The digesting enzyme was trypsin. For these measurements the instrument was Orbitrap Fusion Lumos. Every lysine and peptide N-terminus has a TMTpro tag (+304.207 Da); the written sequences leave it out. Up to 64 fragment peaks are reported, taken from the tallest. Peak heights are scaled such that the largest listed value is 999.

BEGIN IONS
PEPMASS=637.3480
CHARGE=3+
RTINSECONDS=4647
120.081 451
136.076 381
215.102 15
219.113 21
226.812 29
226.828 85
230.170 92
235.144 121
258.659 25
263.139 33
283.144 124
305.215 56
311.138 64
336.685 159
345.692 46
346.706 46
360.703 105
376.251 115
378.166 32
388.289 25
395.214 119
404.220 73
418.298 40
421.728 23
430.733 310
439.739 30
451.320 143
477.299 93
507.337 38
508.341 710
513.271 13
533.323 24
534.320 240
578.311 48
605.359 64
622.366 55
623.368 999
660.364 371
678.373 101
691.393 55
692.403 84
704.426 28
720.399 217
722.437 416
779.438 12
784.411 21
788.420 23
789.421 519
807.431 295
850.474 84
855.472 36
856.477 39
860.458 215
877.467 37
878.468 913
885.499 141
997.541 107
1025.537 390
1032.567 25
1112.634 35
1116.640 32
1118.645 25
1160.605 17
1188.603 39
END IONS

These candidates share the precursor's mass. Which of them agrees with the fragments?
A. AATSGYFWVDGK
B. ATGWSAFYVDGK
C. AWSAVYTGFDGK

B, which is ATGWSAFYVDGK. The matched b and y ions number 7 for A, 14 for B and 5 for C.

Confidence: 0.99
What each peak is:
120.08 → immonium F
136.08 → immonium Y
215.10 → int(VD)
219.11 → int(AF)
235.14 → int(YV-28)
263.14 → int(YV)
283.14 → int(FY-28)
305.22 → intact tag
311.14 → int(FY)
376.25 → b1
378.17 → int(YVD)
451.32 → y1
477.30 → b2
508.34 → y2
534.32 → b3
605.36 → y3-18
623.37 → y3
692.40 → a4
704.43 → y4-18
720.40 → b4
722.44 → y4
779.44 → a5
789.42 → b5-18
807.43 → b5
850.47 → a6
860.46 → b6-18
878.47 → b6
885.50 → y5
997.54 → a7
1025.54 → b7
1032.57 → y6
1160.61 → a8
1188.60 → b8